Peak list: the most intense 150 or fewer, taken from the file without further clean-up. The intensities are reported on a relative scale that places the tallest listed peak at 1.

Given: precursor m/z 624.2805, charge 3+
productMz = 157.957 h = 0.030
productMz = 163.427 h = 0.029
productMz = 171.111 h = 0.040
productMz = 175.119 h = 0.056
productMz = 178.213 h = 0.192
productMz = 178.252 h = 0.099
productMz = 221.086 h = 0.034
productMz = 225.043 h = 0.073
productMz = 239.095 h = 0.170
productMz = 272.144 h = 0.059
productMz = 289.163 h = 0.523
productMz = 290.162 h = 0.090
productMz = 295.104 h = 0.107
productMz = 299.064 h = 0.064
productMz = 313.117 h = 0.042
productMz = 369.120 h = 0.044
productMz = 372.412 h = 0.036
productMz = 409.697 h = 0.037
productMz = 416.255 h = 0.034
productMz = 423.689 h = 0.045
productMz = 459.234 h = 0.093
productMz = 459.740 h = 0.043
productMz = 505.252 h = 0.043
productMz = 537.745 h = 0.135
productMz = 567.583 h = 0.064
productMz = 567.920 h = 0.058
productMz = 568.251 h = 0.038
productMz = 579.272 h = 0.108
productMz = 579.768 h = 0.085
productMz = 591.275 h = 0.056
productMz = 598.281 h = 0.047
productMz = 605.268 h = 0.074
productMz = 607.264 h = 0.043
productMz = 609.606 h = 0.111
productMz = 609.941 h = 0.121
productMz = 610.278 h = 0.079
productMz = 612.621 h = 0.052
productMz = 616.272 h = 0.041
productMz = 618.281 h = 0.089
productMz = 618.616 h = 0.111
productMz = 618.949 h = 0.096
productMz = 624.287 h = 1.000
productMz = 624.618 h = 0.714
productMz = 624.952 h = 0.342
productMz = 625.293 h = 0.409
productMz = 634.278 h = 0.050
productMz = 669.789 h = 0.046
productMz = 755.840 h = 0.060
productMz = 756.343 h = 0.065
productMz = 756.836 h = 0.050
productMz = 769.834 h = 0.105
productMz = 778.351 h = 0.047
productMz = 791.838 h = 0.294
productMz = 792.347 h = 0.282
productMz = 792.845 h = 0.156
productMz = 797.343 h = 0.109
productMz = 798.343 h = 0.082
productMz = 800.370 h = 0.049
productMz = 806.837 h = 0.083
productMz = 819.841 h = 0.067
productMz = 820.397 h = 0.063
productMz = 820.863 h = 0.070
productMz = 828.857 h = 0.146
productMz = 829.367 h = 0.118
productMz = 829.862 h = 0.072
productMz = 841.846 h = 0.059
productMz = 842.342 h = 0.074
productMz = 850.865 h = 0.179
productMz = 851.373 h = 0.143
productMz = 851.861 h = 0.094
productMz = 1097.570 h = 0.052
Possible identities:
* GITINTAHVEYETDNR and a calcium ion in place of two protons (+37.947 Da), position not fixed by the fragments	low
Annotated peaks:
171.111  b(2)
175.119  y(1)
289.163  y(2)
537.745  b(10)^2+
605.268  y(15)^3+
616.272  y(5)-H2O
618.281  parent-H2O^3+
618.616  parent-H2O^3+ isotope
618.949  parent-H2O^3+ 2nd isotope
634.278  y(5)
791.838  b(14)^2+
792.347  b(14)^2+ isotope
792.845  b(14)^2+ 2nd isotope
797.343  y(6)
798.343  y(6) isotope
841.846  y(14)-H2O^2+
842.342  y(14)-NH3^2+
850.865  y(14)^2+
851.373  y(14)^2+ isotope

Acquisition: Sampled organism(s): Pyropia haitanensis. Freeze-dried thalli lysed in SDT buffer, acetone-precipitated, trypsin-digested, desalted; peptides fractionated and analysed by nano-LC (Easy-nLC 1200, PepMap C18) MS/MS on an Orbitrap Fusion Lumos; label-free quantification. The sample: material: thalli; treatment: desiccation to 5% relative water content. Proteins were proteolysed with trypsin. The mass spectrometer used was Orbitrap Fusion Lumos, with HCD as the fragmentation method.